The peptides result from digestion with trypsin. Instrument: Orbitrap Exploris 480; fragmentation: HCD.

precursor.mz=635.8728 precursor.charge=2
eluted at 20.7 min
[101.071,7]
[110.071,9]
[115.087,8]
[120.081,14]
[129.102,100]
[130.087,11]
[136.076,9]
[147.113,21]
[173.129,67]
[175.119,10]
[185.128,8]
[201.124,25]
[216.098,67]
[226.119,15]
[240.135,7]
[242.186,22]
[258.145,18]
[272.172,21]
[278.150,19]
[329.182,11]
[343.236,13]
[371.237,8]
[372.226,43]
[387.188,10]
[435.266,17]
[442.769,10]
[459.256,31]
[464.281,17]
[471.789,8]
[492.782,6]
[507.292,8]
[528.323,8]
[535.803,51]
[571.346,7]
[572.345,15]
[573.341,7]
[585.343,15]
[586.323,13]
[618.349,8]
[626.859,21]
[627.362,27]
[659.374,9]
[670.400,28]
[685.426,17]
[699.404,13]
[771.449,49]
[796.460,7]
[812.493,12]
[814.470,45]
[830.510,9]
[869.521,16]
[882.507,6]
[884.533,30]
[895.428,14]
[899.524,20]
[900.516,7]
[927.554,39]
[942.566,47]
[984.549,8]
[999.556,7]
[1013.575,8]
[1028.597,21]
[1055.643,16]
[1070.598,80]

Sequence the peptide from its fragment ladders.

The precursor has m/z 635.8728 and charge 2+, which gives a neutral mass of 1269.731 Da.

y ladder as read from the C-terminus, with water plus a proton (19.018) as the base:
y1 147.113: +128.095 = K
y3 372.226: +225.113 = a gap consistent with P + Q
y4 459.256: +87.030 = S
y5 572.345: +113.089 = L/I
y6 685.426: +113.081 = L/I
y7 814.470: +129.044 = E
y8 942.566: +128.096 = K
y9 1055.643: +113.077 = L/I
Remaining mass between the last y ion and MH+: 215.10 = a gap consistent with N + T, or Q + S

Start at 1.007 (a proton) and follow the b series from the N-terminus:
b2 216.098: +215.091 = a gap consistent with N + T, or Q + S
b3 329.182: +113.084 = L/I
b5 586.323: +257.141 = a gap consistent with E + K, or R + T
b6 699.404: +113.081 = L/I
b7 812.493: +113.089 = L/I
b8 899.524: +87.031 = S
What is left from the last b ion to MH+ less water: 353.20 = a stretch of undetermined residues

Reading, N- to C-terminus: (215.091 Da)LKELLS(225.113 Da)K (unresolved stretches are given as masses). Read L as L or I.

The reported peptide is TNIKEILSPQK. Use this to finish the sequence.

TN weighs 215.091, for the gap of 215.091.
PQ weighs 225.111, for the gap of 225.113.
Whole peptide: calculated 1269.729 Da, measured 1269.731.

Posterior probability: 0.99
Assigned peaks: {"y1-18": 129.10, "b2": 216.10, "y8": 942.57, "y7": 814.47, "y3": 372.23, "y4": 459.26, "precursor-17(2+)": 627.36, "precursor-18(2+)": 626.86, "y1": 147.11, "b8": 899.52, "y2-17": 258.15, "y6": 685.43, "y9": 1055.64, "y10(2+)": 585.34, "y5": 572.35, "b5": 586.32, "b6": 699.40, "b7": 812.49, "y1-17": 130.09, "b3": 329.18, "y9(2+)": 528.32, "y8(2+)": 471.79, "imm(Q)": 101.07, "y7-18": 796.46, "b8-17": 882.51}